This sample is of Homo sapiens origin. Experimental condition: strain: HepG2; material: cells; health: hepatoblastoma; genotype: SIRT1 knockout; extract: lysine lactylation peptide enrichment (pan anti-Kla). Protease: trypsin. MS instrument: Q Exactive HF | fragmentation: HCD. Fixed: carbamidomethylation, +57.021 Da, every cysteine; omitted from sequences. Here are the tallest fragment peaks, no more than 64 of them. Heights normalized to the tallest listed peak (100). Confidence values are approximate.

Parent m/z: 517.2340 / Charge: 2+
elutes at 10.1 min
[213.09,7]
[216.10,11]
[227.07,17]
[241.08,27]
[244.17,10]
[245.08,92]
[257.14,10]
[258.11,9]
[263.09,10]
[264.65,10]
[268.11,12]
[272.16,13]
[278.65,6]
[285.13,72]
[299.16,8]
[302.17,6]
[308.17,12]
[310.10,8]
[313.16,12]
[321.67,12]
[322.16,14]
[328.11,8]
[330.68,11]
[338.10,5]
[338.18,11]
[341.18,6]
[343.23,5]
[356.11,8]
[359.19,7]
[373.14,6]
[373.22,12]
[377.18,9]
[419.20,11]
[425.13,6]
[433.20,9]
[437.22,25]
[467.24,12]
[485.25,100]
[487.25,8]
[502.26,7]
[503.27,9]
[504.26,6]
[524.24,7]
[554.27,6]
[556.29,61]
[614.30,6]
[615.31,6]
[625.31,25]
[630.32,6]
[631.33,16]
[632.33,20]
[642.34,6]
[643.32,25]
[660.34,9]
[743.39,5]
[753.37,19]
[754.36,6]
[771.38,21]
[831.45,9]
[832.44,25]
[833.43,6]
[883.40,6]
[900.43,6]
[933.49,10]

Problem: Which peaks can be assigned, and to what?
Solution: 263.09 = y2 | 285.13 = b2 | 485.25 = b3 | 556.29 = b4 | 278.65 = b4^2+ | 643.32 = b5 | 322.16 = b5^2+ | 771.38 = b6 | 900.43 = b7 | 245.08 = y2-H2O | 373.14 = y3-H2O | 467.24 = b3-H2O | 625.31 = b5-H2O | 313.16 = b5-H2O^2+ | 753.37 = b6-H2O | 754.36 = b6-NH3 | 377.18 = b6-H2O^2+ | 883.40 = b7-NH3 | 257.14 = a2 | 743.39 = a6 | 216.10 = SQ internal | 244.17 = K[+72.0211]A-CO internal | 258.11 = QE internal | 272.16 = K[+72.0211]A internal | 338.18 = HK[+72.0211] internal | 341.18 = K[+72.0211]AS-H2O internal | 359.19 = K[+72.0211]AS internal | 487.25 = K[+72.0211]ASQ internal

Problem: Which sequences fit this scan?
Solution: FHK[+72.0211]ASQED
Certainty: good

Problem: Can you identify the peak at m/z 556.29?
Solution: The signal at m/z 556.29 is annotated b4: the first 4 residues (FHKA), charge 1+.